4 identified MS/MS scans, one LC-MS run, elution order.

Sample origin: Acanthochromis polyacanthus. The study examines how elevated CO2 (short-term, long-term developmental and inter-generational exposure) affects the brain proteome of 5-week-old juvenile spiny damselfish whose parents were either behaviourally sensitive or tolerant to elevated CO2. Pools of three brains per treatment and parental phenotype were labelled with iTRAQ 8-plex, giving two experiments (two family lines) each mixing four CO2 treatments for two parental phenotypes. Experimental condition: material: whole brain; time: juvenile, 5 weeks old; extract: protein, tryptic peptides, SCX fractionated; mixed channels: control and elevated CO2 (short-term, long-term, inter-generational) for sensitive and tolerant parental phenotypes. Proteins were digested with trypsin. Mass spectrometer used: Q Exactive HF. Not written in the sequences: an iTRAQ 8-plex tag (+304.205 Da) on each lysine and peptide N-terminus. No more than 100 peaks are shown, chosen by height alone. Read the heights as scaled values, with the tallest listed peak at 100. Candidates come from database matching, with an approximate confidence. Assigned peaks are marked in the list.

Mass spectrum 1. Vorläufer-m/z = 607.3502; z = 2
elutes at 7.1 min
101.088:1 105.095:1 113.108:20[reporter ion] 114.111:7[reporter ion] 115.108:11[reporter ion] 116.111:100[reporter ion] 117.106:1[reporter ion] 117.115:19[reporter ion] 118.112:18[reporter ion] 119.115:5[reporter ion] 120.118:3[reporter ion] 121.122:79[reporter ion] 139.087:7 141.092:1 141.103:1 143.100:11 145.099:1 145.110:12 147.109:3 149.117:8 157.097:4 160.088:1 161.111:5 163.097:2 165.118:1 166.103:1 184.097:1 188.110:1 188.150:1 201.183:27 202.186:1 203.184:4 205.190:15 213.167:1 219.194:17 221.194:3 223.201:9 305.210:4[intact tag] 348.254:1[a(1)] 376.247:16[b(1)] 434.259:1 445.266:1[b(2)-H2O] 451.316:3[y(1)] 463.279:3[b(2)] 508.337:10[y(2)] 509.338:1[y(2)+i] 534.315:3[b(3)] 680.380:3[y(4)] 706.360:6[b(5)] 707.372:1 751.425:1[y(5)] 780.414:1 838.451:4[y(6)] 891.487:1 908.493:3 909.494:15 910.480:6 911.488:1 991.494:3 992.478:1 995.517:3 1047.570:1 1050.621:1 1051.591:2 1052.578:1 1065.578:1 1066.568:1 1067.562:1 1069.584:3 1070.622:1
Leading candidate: ASAGDGK (high)
Share of listed intensity explained: 63% | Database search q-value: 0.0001 | Organism: Acanthochromis polyacanthus | Precursor neutral mass: 1212.686 Da | Residues whose order the peaks leave open: G4-D5

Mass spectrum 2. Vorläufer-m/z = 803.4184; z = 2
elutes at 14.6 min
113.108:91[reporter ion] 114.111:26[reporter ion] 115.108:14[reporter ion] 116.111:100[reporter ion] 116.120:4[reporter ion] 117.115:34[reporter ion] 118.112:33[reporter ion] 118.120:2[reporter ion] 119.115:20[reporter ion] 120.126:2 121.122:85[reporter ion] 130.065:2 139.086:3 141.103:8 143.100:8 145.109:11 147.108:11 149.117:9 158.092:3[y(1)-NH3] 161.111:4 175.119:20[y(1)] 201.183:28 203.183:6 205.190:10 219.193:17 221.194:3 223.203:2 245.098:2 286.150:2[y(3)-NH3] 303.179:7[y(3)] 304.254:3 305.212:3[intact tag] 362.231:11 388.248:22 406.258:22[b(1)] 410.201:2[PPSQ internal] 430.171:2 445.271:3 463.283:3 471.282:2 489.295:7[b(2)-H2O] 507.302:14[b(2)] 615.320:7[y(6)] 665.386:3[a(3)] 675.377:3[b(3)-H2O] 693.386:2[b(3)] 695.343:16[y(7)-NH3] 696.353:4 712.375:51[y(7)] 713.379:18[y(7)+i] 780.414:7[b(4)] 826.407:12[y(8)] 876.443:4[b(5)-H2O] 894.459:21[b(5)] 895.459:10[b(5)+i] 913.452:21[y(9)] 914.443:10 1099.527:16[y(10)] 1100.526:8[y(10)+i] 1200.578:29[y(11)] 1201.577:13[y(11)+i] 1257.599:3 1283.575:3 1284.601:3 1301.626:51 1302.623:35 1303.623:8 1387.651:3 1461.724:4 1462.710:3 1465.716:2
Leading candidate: TTWSNPPSQGAR (high)
Share of listed intensity explained: 71% | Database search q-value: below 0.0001 | Precursor neutral mass: 1604.822 Da | Residues whose order the peaks leave open: P7-Q9, G10-A11

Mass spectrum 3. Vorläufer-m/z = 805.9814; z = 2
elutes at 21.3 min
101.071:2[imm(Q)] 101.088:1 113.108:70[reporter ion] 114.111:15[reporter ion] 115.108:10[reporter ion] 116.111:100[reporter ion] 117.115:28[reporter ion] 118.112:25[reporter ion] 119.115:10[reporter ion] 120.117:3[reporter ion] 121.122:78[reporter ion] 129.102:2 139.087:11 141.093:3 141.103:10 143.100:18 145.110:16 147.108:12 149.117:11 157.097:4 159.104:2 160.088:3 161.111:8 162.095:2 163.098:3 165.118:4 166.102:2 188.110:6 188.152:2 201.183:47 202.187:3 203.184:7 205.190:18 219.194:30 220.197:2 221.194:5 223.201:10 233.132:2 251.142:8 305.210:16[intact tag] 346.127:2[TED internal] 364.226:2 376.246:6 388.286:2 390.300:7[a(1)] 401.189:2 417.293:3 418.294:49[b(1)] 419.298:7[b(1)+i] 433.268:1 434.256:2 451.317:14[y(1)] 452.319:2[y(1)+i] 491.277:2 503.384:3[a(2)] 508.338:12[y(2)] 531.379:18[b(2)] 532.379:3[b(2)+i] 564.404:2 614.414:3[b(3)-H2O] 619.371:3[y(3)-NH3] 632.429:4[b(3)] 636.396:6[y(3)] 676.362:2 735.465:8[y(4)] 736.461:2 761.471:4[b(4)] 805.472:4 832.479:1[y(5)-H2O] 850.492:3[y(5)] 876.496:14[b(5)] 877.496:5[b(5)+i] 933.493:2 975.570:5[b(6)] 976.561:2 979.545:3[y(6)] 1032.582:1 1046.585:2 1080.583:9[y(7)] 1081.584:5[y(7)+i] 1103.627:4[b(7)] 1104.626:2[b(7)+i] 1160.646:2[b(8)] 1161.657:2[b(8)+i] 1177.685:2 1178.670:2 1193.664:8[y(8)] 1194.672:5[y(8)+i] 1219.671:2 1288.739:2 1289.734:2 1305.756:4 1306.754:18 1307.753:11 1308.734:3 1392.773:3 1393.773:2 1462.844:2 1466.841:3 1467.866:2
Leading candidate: LITEDVQGK (high)
Share of listed intensity explained: 62% | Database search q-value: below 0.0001 | Organism: Acanthochromis polyacanthus | Precursor neutral mass: 1609.948 Da | Residues whose order the peaks leave open: none

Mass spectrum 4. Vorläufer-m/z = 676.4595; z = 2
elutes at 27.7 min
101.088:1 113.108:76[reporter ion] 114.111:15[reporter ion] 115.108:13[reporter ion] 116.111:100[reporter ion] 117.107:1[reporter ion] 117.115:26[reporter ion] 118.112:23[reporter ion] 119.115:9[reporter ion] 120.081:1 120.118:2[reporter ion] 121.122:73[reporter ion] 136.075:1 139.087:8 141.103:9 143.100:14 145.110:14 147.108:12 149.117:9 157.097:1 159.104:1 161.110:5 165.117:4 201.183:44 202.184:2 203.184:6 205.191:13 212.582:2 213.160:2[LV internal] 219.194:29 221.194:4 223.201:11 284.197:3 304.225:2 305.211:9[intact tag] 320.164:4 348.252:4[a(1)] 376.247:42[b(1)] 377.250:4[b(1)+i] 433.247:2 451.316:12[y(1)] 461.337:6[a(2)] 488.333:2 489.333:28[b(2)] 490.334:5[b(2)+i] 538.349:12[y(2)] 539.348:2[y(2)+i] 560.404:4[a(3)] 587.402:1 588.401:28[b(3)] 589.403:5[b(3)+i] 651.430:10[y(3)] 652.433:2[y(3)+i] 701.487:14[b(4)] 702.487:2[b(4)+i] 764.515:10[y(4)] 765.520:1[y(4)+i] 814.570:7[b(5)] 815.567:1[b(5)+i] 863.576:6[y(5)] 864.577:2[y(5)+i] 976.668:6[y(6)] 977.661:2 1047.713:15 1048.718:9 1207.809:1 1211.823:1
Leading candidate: ALVILSK (high)
Share of listed intensity explained: 70% | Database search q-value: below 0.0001 | Organism: Acanthochromis polyacanthus | Precursor neutral mass: 1350.904 Da | Residues whose order the peaks leave open: none